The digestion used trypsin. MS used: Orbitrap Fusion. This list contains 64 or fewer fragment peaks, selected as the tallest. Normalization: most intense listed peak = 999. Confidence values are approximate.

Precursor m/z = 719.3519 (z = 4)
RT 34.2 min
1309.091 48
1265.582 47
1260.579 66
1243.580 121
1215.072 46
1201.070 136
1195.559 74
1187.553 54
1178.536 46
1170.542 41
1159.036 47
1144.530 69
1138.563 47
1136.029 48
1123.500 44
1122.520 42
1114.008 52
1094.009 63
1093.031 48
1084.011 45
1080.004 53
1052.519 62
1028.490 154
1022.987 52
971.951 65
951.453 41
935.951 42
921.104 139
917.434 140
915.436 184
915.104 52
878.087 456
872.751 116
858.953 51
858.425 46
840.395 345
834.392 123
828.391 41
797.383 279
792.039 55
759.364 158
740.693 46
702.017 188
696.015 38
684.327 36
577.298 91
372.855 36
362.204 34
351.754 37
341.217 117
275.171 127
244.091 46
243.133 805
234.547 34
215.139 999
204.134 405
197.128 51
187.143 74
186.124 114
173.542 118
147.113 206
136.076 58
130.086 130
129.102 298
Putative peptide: IELENGDEEERFAAVVRPQDGASSAGK
Match confidence: high, 99%
Modified residues: none; Theoretical neutral mass: 2873.3791 Da; Precursor mass error: -0.2 ppm; Share of listed intensity explained: 67%; Precursor neutral mass: 2873.378 Da; Order taken from the database: G6-D7, R11-R17, P18-D20, G21-S23
Explained peaks:
a2: 215.139
b2: 243.133
y25(3+): 878.087
y2: 204.134
y24(3+): 840.395
y1-H2O: 129.102
y23(3+): 797.383
y1: 147.113
y20(3+): 702.017
y22(3+): 759.364
y10: 917.434
y26(3+): 921.104
y1-NH3: 130.086
y3: 275.171
internal-AAVV: 341.217
y2-H2O: 186.124
y7: 577.298
y23(2+): 1195.559
y20(2+): 1052.519
y17(2+): 858.953
y22(2+): 1138.563
internal-EN: 244.091
y4: 362.204